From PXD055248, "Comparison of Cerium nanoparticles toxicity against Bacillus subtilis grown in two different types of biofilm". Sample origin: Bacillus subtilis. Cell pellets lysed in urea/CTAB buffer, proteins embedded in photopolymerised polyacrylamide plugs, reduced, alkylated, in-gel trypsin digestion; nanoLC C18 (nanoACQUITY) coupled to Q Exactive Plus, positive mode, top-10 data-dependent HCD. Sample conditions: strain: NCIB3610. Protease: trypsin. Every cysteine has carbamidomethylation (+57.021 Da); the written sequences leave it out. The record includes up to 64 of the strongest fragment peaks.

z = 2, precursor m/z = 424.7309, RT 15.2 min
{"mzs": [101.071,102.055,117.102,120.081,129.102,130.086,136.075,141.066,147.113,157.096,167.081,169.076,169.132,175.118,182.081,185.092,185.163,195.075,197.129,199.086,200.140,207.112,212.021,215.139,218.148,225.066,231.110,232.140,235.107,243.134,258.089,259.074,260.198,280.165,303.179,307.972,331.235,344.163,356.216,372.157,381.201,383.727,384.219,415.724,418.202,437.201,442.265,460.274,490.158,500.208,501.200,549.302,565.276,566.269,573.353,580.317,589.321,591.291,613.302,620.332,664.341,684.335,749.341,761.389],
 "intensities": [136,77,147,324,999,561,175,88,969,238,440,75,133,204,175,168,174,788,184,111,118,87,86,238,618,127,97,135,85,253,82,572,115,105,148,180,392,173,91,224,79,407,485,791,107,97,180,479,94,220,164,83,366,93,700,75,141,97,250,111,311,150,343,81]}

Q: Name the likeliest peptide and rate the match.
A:
1. QM[+15.9949]IELAK (confidence 98%)

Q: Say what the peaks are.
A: y1 at 147.11; y2 at 218.15; y3 at 331.24; y4 at 460.27; y5 at 573.35; y1-H2O at 129.10; y1-NH3 at 130.09; y2-H2O at 200.14; y4-H2O at 442.27; b2-H2O at 258.09; b2-NH3 at 259.07; b3-NH3 at 372.16; b4-H2O at 500.21; b4-NH3 at 501.20; b5-H2O at 613.30; b6-H2O at 684.34; a1 at 101.07; prec-H2O++ at 415.72; int. IE-CO at 215.14; int. IE at 243.13; int. IEL at 356.22; immonium E at 102.06

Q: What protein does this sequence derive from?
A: 1-pyrroline-5-carboxylate dehydrogenase 2 (putC, P94391), residues 147 to 153; number of other genes with the same peptide: 1.

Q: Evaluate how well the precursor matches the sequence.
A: Compared with the calculated m/z (424.7309), the error amounts to -0.1 ppm.

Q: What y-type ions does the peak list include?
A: y1, y2, y3, y4 and y5.